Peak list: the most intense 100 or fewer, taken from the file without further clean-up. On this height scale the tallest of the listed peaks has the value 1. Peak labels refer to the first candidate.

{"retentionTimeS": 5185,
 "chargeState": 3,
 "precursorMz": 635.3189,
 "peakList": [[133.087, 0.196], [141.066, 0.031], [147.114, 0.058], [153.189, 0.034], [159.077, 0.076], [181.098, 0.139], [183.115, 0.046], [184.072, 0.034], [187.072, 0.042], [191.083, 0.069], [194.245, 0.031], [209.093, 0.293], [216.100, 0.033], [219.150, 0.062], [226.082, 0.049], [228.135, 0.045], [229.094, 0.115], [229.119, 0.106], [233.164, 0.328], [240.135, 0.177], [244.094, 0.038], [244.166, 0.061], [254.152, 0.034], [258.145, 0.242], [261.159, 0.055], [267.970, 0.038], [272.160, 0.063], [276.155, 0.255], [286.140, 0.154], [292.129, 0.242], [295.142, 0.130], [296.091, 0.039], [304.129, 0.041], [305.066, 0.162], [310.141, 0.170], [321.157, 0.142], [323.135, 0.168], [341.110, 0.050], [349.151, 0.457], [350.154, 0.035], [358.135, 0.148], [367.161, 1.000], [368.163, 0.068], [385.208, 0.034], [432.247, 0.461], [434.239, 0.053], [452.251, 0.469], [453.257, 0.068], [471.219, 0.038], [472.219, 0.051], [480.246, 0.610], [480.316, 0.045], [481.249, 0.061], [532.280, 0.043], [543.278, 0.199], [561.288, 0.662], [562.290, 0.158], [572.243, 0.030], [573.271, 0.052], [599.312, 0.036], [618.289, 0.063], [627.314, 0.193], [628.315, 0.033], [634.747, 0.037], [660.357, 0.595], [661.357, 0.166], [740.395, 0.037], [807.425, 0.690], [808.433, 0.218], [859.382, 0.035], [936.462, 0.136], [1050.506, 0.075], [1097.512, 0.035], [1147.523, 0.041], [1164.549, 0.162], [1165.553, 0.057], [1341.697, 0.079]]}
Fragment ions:
141.066,internal TG-H2O
147.114,y1
159.077,internal TG
181.098,a2
187.072,internal EG
191.083,b2-H2O
209.093,b2
226.082,internal NE-H2O
228.135,internal IN
229.094,internal NN
229.119,internal VE
233.164,internal LF-CO
244.094,internal NE
254.152,internal TGL-H2O
258.145,y2-H2O
261.159,internal LF
272.160,internal TGL
276.155,y2
286.140,internal VEG
292.129,b3-H2O
310.141,b3
349.151,b4-H2O
350.154,b4-H2O iso1
358.135,internal NNE
367.161,b4
368.163,b4 iso1
385.208,internal VEGV
432.247,y4
452.251,a5
453.257,a5 iso1
471.219,internal INNE
480.246,b5
481.249,b5 iso1
543.278,y5-H2O
561.288,y5
562.290,y5 iso1
627.314,b6
628.315,b6 iso1
660.357,y6
661.357,y6 iso1
740.395,b7
807.425,y7
808.433,y7 iso1
936.462,y8
1050.506,y9
1097.512,b10
1147.523,y10-NH3
1164.549,y10
1165.553,y10 iso1
Candidates, best first:
1. [Gln->pyro-Glu]-QPTGLFINNEFVEGVEK [confident]
PTMs: cyclisation to pyroglutamate on the N-terminus | Molecular formula: C87H130N20O28 | Theoretical neutral mass: 1902.9363 Da | Mass error: -0.8 ppm | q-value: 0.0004 | Source protein: Aldehyde dehydrogenase (SMACR_08869, A0A8S8ZEQ2) | Species: Sordaria macrospora | Order not shown by the fragments: Q1-P2, G14-V15

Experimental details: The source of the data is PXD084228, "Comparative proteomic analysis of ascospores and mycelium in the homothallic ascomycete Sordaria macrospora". The sample under study is from Sordaria macrospora. Sample details: genotype: wild type; medium: SWG medium. Digestion was done with trypsin. Instrument used: Q Exactive HF. Fragmentation used: HCD.